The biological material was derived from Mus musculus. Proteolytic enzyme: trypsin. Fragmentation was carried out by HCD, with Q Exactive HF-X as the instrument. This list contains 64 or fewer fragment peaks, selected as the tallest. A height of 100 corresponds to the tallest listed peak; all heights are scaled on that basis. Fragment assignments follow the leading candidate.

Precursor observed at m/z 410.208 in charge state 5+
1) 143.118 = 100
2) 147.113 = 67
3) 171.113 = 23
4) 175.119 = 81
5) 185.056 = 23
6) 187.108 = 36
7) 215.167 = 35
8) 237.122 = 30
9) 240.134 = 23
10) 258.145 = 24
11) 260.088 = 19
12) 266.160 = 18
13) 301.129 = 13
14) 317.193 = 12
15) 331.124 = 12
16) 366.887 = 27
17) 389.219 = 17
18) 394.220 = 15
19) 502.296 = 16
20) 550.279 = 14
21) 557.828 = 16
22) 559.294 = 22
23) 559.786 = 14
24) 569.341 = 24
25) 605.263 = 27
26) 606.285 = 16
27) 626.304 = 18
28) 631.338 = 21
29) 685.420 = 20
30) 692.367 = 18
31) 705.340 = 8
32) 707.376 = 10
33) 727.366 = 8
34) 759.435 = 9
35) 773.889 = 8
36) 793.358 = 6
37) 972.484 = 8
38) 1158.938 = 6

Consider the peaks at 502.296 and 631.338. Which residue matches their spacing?
That is a gap of 129.042, so it matches glutamate (E) (residue mass 129.043).

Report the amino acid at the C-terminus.
It is lysine (K).

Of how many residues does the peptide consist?
Residue count: 17.

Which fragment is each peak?
a2: 143.118
y1: 147.113
b2: 171.113
a3: 258.145
internal DNT: 331.124
y4: 502.296
y9 2+: 559.786
y15 3+: 626.304
y5: 631.338
y11 2+: 692.367
y6: 759.435
y12 2+: 773.889

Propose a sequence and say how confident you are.
- AVDNTYHKETEKENLQK [99%]

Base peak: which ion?
m/z 143.118: a2, the first 2 residues (AV), charge 1+, minus CO.

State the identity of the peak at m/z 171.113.
m/z 171.113 is b2: the first 2 residues (AV), charge 1+.